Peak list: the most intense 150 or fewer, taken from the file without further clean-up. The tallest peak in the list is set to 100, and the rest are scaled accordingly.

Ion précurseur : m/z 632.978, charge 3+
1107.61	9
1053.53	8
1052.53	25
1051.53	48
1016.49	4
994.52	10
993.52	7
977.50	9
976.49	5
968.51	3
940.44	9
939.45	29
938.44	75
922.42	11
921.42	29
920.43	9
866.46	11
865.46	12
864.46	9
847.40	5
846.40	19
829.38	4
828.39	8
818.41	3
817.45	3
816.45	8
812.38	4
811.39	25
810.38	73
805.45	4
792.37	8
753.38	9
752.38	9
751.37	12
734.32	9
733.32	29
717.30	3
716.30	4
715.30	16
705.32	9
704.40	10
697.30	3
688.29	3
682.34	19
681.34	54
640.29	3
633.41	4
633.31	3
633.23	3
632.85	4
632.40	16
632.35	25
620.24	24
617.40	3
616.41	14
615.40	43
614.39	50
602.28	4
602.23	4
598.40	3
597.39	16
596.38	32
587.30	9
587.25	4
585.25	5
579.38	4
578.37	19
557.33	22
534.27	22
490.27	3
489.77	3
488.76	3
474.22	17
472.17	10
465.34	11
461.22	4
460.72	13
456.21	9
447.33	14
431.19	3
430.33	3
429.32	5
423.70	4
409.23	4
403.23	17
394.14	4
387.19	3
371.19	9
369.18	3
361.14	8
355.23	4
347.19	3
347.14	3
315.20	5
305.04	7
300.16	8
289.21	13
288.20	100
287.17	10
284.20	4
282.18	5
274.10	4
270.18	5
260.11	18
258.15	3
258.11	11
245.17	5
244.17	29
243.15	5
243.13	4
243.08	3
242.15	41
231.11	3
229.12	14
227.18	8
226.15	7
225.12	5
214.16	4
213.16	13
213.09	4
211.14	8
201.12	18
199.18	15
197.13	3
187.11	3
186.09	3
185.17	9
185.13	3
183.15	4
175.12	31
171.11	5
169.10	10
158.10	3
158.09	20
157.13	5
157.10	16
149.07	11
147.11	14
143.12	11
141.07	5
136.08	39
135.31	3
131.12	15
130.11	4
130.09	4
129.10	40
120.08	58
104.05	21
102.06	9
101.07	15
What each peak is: 175.12 is y1, 288.20 is y2, 403.23 is y3, 534.27 is y4, 681.34 is y5, 810.38 is y6, 938.44 is y7, 1051.53 is y8, 260.11 is b2, 347.14 is b3, 620.24 is b6, 733.32 is b7, 846.40 is b8, 158.09 is y1-NH3, 792.37 is y6-H2O, 920.43 is y7-H2O, 921.42 is y7-NH3, 460.72 is y7-H2O^2, 243.08 is b2-NH3, 602.23 is b6-H2O, 715.30 is b7-H2O, 828.39 is b8-H2O, 829.38 is b8-NH3, 705.32 is a7, 818.41 is a8, 199.18 is LI-CO internal, 201.12 is DL-CO internal, 214.16 is IQ-CO internal, 227.18 is LI internal, 229.12 is DL internal, 242.15 is IQ internal, 258.11 is QE internal, 274.10 is SAD internal, 300.16 is ADL internal, 355.23 is IIQ internal, 361.14 is SSAD internal, 371.19 is IQE internal, 387.19 is SADL internal, 394.14 is FMD internal, 101.07 is imm. Q, 102.06 is imm. E, 104.05 is imm. M, 120.08 is imm. F, 243.15 is IQ internal 13C, 289.21 is y2 13C, 461.22 is y7-H2O^2 13C, 682.34 is y5 13C, 716.30 is b7-H2O 13C, 717.30 is b7-H2O 13C2, 734.32 is b7 13C, 811.39 is y6 13C, 847.40 is b8 13C, 922.42 is y7-NH3 13C, 939.45 is y7 13C, 940.44 is y7 13C2, 1052.53 is y8 13C
First choice: MQSSADLIIQEFMDLR
Est. probability: 99%
Elemental formula: C81H133N21O27S2; Bonds covered: 12 of 15; Taxon: Homo sapiens; Precursor neutral mass: 1895.912 Da

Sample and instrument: The sample derives from Homo sapiens. Recorded for this sample: material: kidney tissue; method: LC-MS/MS, Q Exactive HF. The proteins were cleaved with trypsin. Fragmentation mode: HCD.